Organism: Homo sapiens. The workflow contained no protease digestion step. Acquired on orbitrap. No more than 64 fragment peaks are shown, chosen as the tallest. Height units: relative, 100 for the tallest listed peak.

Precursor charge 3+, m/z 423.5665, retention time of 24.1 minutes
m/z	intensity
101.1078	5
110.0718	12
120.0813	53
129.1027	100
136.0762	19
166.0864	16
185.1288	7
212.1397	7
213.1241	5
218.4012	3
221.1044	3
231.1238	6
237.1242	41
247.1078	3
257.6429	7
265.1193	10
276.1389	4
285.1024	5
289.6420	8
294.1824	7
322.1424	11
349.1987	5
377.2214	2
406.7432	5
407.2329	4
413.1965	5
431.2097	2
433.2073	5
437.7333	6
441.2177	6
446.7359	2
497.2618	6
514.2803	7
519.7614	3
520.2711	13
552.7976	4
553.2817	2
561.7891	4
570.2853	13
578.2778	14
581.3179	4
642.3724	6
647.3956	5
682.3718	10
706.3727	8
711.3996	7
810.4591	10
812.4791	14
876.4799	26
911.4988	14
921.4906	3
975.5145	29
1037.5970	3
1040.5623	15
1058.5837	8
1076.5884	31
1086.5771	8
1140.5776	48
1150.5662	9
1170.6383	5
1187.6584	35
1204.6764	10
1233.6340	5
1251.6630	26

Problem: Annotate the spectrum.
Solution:
y1+	166.0864
y2+	294.1824
y3+	441.2177
y4+	578.2778
y4++	289.6420
y5+	706.3727
y7+	876.4799
y8++	520.2711
b8+	975.5145
y3-CH4SO+	377.2214
y4-CH4SO+	514.2803
y4-CH4SO++	257.6429
y5-CH4SO+	642.3724
y7-CH4SO+	812.4791
y9-CH4SO+	1076.5884
y9-H2O++	561.7891
b2-H2O+	212.1397
b2-NH3+	213.1241
b4-NH3+	433.2073
b7-H2O+	810.4591
b9-NH3+	1086.5771
a1+	101.1078
internal TYG	322.1424
internal KHM(+15.99)	413.1965
imm. H	110.0718
imm. F	120.0813
imm. Y	136.0762

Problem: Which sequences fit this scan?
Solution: KTYGIKHM(+15.99)KF, probability 0.99

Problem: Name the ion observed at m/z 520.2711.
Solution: It is y8++ at m/z 520.2711: the last 8 residues (YGIKHMKF), charge 2+.

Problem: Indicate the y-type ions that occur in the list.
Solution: y1, y2, y3, y4, y5, y7 and y8.